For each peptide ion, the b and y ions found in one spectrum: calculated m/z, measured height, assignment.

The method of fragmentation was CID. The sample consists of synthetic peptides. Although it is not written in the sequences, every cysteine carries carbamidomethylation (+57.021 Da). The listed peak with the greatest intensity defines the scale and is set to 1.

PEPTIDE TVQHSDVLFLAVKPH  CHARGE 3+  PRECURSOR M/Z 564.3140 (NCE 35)
201.123 [0.050] "b2"
233.624 [0.070] "b4++"
240.650 [0.010] "y4++"
253.130 [0.200] "y2"
276.169 [0.100] "y5++"
329.182 [0.020] "b3"
332.711 [0.190] "y6++"
381.224 [0.140] "y3"
384.188 [0.020] "b7++"
406.245 [0.230] "y7++"
440.730 [0.120] "b8++"
462.787 [0.050] "y8++"
466.241 [0.040] "b4"
480.293 [0.530] "y4"
512.321 [0.040] "y9++"
514.264 [0.210] "b9++"
551.330 [1.000] "y5"
553.273 [0.070] "b5"
570.806 [0.060] "b10++"
606.325 [0.130] "b11++"
613.351 [0.090] "y11++"
655.859 [0.020] "b12++"
664.414 [0.450] "y6"
668.300 [0.070] "b6"
681.880 [0.400] "y12++"
719.906 [0.010] "b13++"
745.909 [0.420] "y13++"
767.368 [0.230] "b7"
768.433 [0.170] "b14++"
811.482 [0.210] "y7"
880.452 [0.400] "b8"
924.567 [0.020] "y8"
1027.521 [0.330] "b9"
1140.605 [0.030] "b10"
1310.710 [0.010] "b12"

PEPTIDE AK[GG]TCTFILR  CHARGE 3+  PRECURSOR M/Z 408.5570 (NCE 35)
175.119 [0.030] "y1"
201.147 [0.060] "y3++"
274.681 [0.260] "y4++"
288.203 [0.400] "y2"
314.182 [0.060] "b2"
325.205 [0.160] "y5++"
338.658 [0.160] "b5++"
401.287 [1.000] "y3"
415.230 [0.020] "b3"
455.744 [0.100] "y7++"
468.734 [0.120] "b7++"
525.276 [0.030] "b8++"
548.355 [0.400] "y4"
575.261 [0.070] "b4"
576.813 [0.010] "y8++"
649.403 [0.050] "y5"
676.308 [0.170] "b5"
823.377 [0.060] "b6"

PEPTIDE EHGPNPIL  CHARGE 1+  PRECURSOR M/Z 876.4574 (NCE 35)
342.239 [0.228] "y3"
456.282 [0.035] "y4"
535.226 [0.175] "b5"
553.334 [0.228] "y5"
610.356 [0.772] "y6"
632.279 [0.053] "b6"
745.363 [1.000] "b7"
747.415 [0.123] "y7"

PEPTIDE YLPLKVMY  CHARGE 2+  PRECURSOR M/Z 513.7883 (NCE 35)
182.081 [0.040] "y1"
277.155 [0.390] "b2"
375.715 [0.720] "y6++"
423.251 [0.030] "b7++"
540.285 [0.010] "y4"
653.369 [0.010] "y5"
750.422 [1.000] "y6"
845.495 [0.060] "b7"

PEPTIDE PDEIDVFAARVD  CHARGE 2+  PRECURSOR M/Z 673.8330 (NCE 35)
213.087 [0.100] "b2"
233.113 [0.020] "y2"
342.130 [0.350] "b3"
389.214 [0.220] "y3"
446.730 [0.150] "y8++"
455.214 [0.320] "b4"
460.251 [0.320] "y4"
531.289 [0.520] "y5"
557.780 [1.000] "b10++"
570.241 [0.460] "b5"
607.314 [0.800] "b11++"
678.357 [0.380] "y6"
777.425 [0.530] "y7"
816.377 [0.150] "b7"
887.415 [0.120] "b8"
892.452 [0.970] "y8"
958.452 [0.110] "b9"
1005.536 [0.250] "y9"
1114.553 [0.110] "b10"
1134.579 [0.180] "y10"
1249.606 [0.080] "y11"

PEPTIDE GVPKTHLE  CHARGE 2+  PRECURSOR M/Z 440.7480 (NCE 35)
157.097 [0.020] "b2"
261.145 [0.030] "y2"
362.703 [1.000] "y6++"
367.221 [0.050] "b7++"
499.251 [0.010] "y4"
620.352 [0.040] "b6"
724.399 [0.160] "y6"

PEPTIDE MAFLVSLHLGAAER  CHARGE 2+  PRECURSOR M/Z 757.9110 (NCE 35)
304.162 [0.010] "y2"
350.153 [0.210] "b3"
375.199 [0.060] "y3"
377.204 [0.020] "y7++"
446.236 [0.060] "y4"
450.244 [0.030] "b8++"
463.237 [0.100] "b4"
477.262 [0.030] "y9++"
503.257 [0.350] "y5"
526.796 [0.040] "y10++"
535.297 [0.020] "b10++"
562.306 [0.070] "b5"
570.815 [0.010] "b11++"
583.338 [0.140] "y11++"
616.341 [0.270] "y6"
649.338 [0.050] "b6"
656.872 [0.290] "y12++"
692.391 [0.070] "y13++"
753.400 [0.160] "y7"
866.484 [0.240] "y8"
899.481 [0.150] "b8"
953.516 [1.000] "y9"
1012.565 [0.250] "b9"
1052.585 [0.390] "y10"
1069.586 [0.070] "b10"
1140.623 [0.070] "b11"
1165.669 [0.070] "y11"
1211.661 [0.030] "b12"
1312.737 [0.020] "y12"
1340.703 [0.050] "b13"